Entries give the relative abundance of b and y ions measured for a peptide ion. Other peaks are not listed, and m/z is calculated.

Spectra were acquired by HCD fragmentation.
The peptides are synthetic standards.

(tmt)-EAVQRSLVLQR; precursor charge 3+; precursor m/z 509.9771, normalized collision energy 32
x=175.119 y=100 y1+
x=303.178 y=11 y2+
x=359.213 y=11 b1+
x=407.243 y=27 b5++
x=416.262 y=35 y3+
x=430.250 y=57 b2+
x=450.759 y=9 b6++
x=500.307 y=9 y8++
x=507.301 y=34 b7++
x=515.330 y=54 y4+
x=529.318 y=66 b3+
x=556.835 y=89 b8++
x=585.359 y=24 y10++
x=613.377 y=76 b9++
x=628.414 y=27 y5+
x=657.377 y=25 b4+
x=677.406 y=52 b10++
x=715.446 y=67 y6+

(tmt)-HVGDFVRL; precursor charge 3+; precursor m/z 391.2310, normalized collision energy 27
x=184.118 y=15 b1++
x=233.652 y=5 b2++
x=262.163 y=12 b3++
x=267.674 y=3 y4++
x=288.203 y=4 y2+
x=319.677 y=21 b4++
x=367.229 y=100 b1+
x=387.271 y=13 y3+
x=393.211 y=2 b5++
x=403.232 y=3 y7++
x=466.298 y=3 b2+
x=523.319 y=2 b3+
x=534.340 y=24 y4+
x=638.346 y=6 b4+
x=649.367 y=22 y5+
x=706.388 y=52 y6+
x=805.457 y=3 y7+

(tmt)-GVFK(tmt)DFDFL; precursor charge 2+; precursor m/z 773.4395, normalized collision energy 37
x=279.170 y=1 y2+
x=287.192 y=8 b1+
x=386.260 y=11 b2+
x=445.797 y=5 b4++
x=503.310 y=57 b5++
x=533.328 y=6 b3+
x=576.845 y=6 b6++
x=634.358 y=100 b7++
x=707.892 y=8 b8++
x=1013.551 y=2 y6+
x=1160.619 y=4 y7+
x=1259.687 y=2 y8+

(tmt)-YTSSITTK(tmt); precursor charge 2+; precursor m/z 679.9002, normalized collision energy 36
x=376.276 y=46 y1+
x=393.234 y=60 b1+
x=477.323 y=45 y2+
x=494.281 y=29 b2+
x=578.371 y=94 y3+
x=581.313 y=31 b3+
x=668.345 y=64 b4+
x=691.455 y=25 y4+
x=778.487 y=30 y5+
x=781.429 y=57 b5+
x=865.519 y=49 y6+
x=882.477 y=51 b6+
x=966.567 y=100 y7+
x=983.525 y=17 b7+

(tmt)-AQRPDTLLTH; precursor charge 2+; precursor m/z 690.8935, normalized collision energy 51
x=156.077 y=100 y1+
x=257.124 y=10 y2+
x=301.207 y=28 b1+
x=370.208 y=1 y3+
x=399.227 y=42 b5++
x=429.266 y=21 b2+
x=449.751 y=3 b6++
x=585.367 y=5 b3+
x=682.420 y=2 b4+
x=797.447 y=19 b5+
x=898.494 y=2 b6+

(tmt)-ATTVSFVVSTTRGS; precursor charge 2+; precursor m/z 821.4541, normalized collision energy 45
x=163.071 y=2 y2+
x=301.207 y=100 b1+
x=319.172 y=19 y3+
x=402.255 y=66 b2+
x=420.220 y=15 y4+
x=503.303 y=79 b3+
x=521.268 y=11 y5+
x=602.371 y=53 b4+
x=608.300 y=16 y6+
x=689.403 y=98 b5+
x=707.368 y=13 y7+
x=806.437 y=9 y8+
x=836.472 y=58 b6+
x=935.540 y=27 b7+
x=953.505 y=11 y9+
x=1034.608 y=3 b8+
x=1040.537 y=13 y10+
x=1139.605 y=4 y11+
x=1240.653 y=5 y12+
x=1341.701 y=3 y13+

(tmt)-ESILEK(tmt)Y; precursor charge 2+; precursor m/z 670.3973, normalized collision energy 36
x=182.081 y=9 y1+
x=359.213 y=73 b1+
x=446.245 y=99 b2+
x=539.339 y=99 y2+
x=559.329 y=94 b3+
x=579.860 y=45 b6++
x=668.382 y=62 y3+
x=672.413 y=86 b4+
x=781.466 y=84 y4+
x=801.456 y=100 b5+
x=894.550 y=26 y5+
x=981.582 y=67 y6+

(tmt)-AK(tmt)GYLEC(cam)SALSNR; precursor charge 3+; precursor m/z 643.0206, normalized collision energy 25
x=175.119 y=35 y1+
x=289.162 y=6 y2+
x=301.207 y=15 b1+
x=329.736 y=11 b2++
x=358.247 y=11 b3++
x=376.194 y=14 y3+
x=404.193 y=6 y7++
x=439.779 y=60 b4++
x=489.278 y=11 y4+
x=496.321 y=61 b5++
x=560.315 y=20 y5+
x=560.842 y=100 b6++
x=640.857 y=36 b7++
x=647.347 y=22 y6+
x=684.373 y=38 b8++
x=719.892 y=80 b9++
x=776.434 y=67 b10++
x=807.378 y=50 y7+
x=813.927 y=24 y12++
x=819.950 y=36 b11++
x=876.971 y=42 b12++
x=936.420 y=32 y8+
x=1049.504 y=21 y9+
x=1269.589 y=7 y11+

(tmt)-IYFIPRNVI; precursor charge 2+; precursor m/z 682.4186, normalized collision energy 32
x=231.170 y=8 y2+
x=343.254 y=100 b1+
x=506.318 y=38 b2+
x=510.316 y=46 b6++
x=567.337 y=31 b7++
x=598.367 y=46 y5+
x=616.871 y=31 b8++
x=653.386 y=62 b3+
x=711.451 y=15 y6+
x=766.470 y=100 b4+
x=858.520 y=23 y7+
x=1021.583 y=69 y8+

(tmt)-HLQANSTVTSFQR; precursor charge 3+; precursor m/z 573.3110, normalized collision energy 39
x=175.119 y=42 y1+
x=184.118 y=3 b1++
x=240.660 y=6 b2++
x=303.178 y=7 y2+
x=304.690 y=94 b3++
x=340.208 y=38 b4++
x=367.229 y=96 b1+
x=397.230 y=28 b5++
x=440.746 y=9 b6++
x=450.246 y=15 y3+
x=480.313 y=77 b2+
x=537.278 y=37 y4+
x=608.372 y=46 b3+
x=638.326 y=100 y5+
x=679.409 y=21 b4+
x=737.394 y=46 y6+
x=772.407 y=12 b12++
x=793.452 y=14 b5+
x=838.442 y=24 y7+
x=880.484 y=2 b6+
x=925.474 y=19 y8+
x=981.531 y=2 b7+
x=1039.517 y=8 y9+
x=1110.554 y=5 y10+

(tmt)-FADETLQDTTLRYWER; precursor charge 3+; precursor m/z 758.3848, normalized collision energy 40
x=175.119 y=89 y1+
x=304.162 y=7 y2+
x=377.239 y=23 b1+
x=405.206 y=2 y5++
x=448.276 y=17 b2+
x=461.748 y=3 y6++
x=490.241 y=13 y3+
x=512.272 y=5 y7++
x=562.796 y=58 y8++
x=563.303 y=100 b3+
x=620.309 y=4 y9++
x=653.304 y=31 y4+
x=684.339 y=2 y10++
x=692.345 y=61 b4+
x=740.881 y=4 y11++
x=791.405 y=11 y12++
x=793.393 y=67 b5+
x=810.925 y=5 b12++
x=855.926 y=22 y13++
x=892.457 y=2 b13++
x=906.477 y=31 b6+
x=913.439 y=3 y14++
x=922.489 y=9 y6+
x=948.958 y=8 y15++
x=985.497 y=3 b14++
x=1034.536 y=6 b7+
x=1050.018 y=11 b15++
x=1124.585 y=5 y8+
x=1149.562 y=14 b8+
x=1351.658 y=7 b10+
x=1464.742 y=4 b11+

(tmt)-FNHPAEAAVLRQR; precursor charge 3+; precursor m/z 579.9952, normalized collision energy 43
x=175.119 y=49 y1+
x=286.685 y=1 y4++
x=303.178 y=13 y2+
x=314.674 y=32 b3++
x=336.219 y=2 y5++
x=363.200 y=7 b4++
x=371.738 y=3 y6++
x=377.239 y=38 b1+
x=398.719 y=17 b5++
x=407.256 y=20 y7++
x=459.279 y=3 y3+
x=463.240 y=11 b6++
x=471.778 y=2 y8++
x=491.282 y=100 b2+
x=498.759 y=12 b7++
x=507.296 y=3 y9++
x=534.277 y=6 b8++
x=555.823 y=29 y10++
x=572.363 y=4 y4+
x=583.811 y=1 b9++
x=624.352 y=5 y11++
x=628.340 y=58 b3+
x=671.431 y=2 y5+
x=681.373 y=3 y12++
x=718.404 y=2 b11++
x=742.468 y=4 y6+
x=782.433 y=3 b12++
x=813.505 y=5 y7+
x=942.548 y=3 y8+
x=1013.585 y=3 y9+
x=1110.638 y=7 y10+

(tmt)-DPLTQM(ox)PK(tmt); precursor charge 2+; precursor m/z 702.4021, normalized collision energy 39
x=345.197 y=100 b1+
x=376.276 y=10 y1+
x=442.250 y=7 b2+
x=473.328 y=58 y2+
x=530.307 y=1 y7++
x=555.334 y=11 b3+
x=620.364 y=3 y3+
x=656.382 y=8 b4+
x=748.422 y=1 y4+
x=784.440 y=11 b5+
x=849.470 y=1 y5+
x=931.476 y=1 b6+
x=1059.607 y=2 y7+